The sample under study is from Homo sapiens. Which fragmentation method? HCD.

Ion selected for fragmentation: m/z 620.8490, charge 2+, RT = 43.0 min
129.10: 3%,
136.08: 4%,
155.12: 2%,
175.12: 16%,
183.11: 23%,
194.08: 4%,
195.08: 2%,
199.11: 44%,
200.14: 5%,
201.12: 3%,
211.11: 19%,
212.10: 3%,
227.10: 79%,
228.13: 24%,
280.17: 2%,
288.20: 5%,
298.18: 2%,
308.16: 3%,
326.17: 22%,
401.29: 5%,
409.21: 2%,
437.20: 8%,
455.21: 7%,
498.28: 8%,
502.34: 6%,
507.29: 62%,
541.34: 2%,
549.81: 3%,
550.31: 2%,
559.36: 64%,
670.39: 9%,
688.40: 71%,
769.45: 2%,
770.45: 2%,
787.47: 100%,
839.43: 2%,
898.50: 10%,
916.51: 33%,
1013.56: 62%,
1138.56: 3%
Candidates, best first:
* LNPEVEGTLIR (almost certain)
Modifications: none; Calculated mass: 1239.6823 Da; Precursor error: +0.9 ppm; Matched intensity: 92%; Bonds covered: 9 of 10
Fragment annotation:
  175.12 y1+
  288.20 y2+
  401.29 y3+
  502.34 y4+
  559.36 y5+
  688.40 y6+
  787.47 y7+
  916.51 y8+
  1013.56 y9+
  507.29 y9++
  228.13 b2+
  541.34 y5-H2O+
  670.39 y6-H2O+
  769.45 y7-H2O+
  898.50 y8-H2O+
  498.28 y9-H2O++
  211.11 b2-NH3+
  308.16 b3-NH3+
  437.20 b4-NH3+
  200.14 a2+
  199.11 int PE-CO
  212.10 int NP
  227.10 int PE
  326.17 int PEV
  455.21 int PEVE